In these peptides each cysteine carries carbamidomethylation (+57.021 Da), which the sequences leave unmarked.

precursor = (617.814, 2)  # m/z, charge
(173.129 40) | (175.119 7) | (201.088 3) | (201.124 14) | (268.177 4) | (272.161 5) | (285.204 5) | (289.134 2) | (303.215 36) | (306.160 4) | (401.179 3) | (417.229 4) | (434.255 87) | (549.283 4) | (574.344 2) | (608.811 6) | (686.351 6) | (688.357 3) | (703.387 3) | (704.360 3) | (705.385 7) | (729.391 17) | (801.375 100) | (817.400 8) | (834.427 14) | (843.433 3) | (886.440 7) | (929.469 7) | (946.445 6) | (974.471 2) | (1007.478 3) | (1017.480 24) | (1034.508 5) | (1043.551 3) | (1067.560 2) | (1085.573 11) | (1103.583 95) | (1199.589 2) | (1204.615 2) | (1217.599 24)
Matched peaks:
173.129  a(2)+
201.088  int. AE
201.124  b(2)+
272.161  b(3)+
285.204  int. KR
289.134  y(2)-NH3+
306.160  y(2)+
401.179  int. ERD
417.229  y(3)-NH3+
434.255  y(3)+
549.283  y(4)+
608.811  parent-H2O++
686.351  b(6)+
688.357  y(5)-NH3+
705.385  y(5)+
801.375  b(7)+
817.400  y(6)-NH3+
834.427  y(6)+
929.469  b(8)+
946.445  y(7)-NH3+
1017.480  y(8)-NH3+
1034.508  y(8)+
1067.560  b(9)-H2O+
1085.573  b(9)+
Shortlist:
1. SIAEERDKRM	0.99
PTMs: none | Formula: C49H87N17O18S | Matched intensity: 63% | Source protein: Small ribosomal subunit protein eS4 (rps-4, Q9N3X2) | Neutral mass: 1233.613 Da | Peptide ends: one end was not made by the enzyme | Order taken from the database: S1-I2

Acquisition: The origin of the sample is Caenorhabditis elegans. Sample conditions: strain: syp-4::ha(ie29); gfp::cosa-1(meIs8); genotype: HA-tagged SYP-4, GFP-tagged COSA-1; material: meiotic nuclei from germline; time: young adult (48 hours after L1); medium: peptone-enriched nematode growth medium with E. coli OP50; treatment: bait: anti-HA antibody (SYP-4::HA); extract: anti-HA immunoprecipitation, in-gel digestion. Proteins were cut into peptides with chymotrypsin.